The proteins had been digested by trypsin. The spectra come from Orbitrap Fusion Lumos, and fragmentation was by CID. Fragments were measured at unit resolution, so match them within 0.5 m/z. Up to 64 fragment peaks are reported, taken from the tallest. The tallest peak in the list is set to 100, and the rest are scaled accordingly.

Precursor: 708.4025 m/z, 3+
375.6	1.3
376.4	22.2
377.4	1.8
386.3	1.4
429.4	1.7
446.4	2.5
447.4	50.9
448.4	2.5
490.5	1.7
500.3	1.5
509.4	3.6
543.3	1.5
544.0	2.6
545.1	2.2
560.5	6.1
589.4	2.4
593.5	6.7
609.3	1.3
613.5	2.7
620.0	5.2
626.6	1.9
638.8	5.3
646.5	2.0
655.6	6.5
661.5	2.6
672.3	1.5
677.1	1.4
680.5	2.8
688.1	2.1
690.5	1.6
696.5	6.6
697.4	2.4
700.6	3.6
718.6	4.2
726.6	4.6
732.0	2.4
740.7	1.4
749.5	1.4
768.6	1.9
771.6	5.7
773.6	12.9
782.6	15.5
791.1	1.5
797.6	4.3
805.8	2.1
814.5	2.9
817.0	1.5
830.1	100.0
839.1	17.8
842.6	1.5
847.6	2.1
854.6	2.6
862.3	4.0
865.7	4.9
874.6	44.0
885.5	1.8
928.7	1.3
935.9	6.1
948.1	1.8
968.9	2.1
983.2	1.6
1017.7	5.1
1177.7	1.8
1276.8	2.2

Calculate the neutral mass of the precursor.
Neutral mass = 3 × (m/z − 1.00728) = 2122.186 Da.

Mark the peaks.
376.4 y1 +K(tmt) | 447.4 y2 +A | 560.5 y3 +L | 661.5 y4 +T | 718.6 y5 +G | 847.6 y6 +E | 862.3 y14(2+) | 613.5 b4 | 726.6 b5 +I | 797.6 b6 +A | 854.6 b7 +G | 1017.7 b8 +Y | 509.4 b8(2+) | 1177.7 b9 +C(cam) | 589.4 b9(2+) | 1276.8 b10 +V | 732.0 b12(2+) +EG | 782.6 b13(2+) +T | 839.1 b14(2+) +L | 874.6 b15(2+) +A | 700.6 y5-H2O | 773.6 b13-H2O(2+) | 830.1 b14-H2O(2+) | 865.7 b15-H2O(2+) | 377.4 y1 iso1 | 448.4 y2 iso1

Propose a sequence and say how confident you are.
* (tmt)-NGVIIAGYC(cam)VEGTLAK(tmt) | confident, 99%

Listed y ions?
y1, y2, y3, y4, y5, y6 and y14.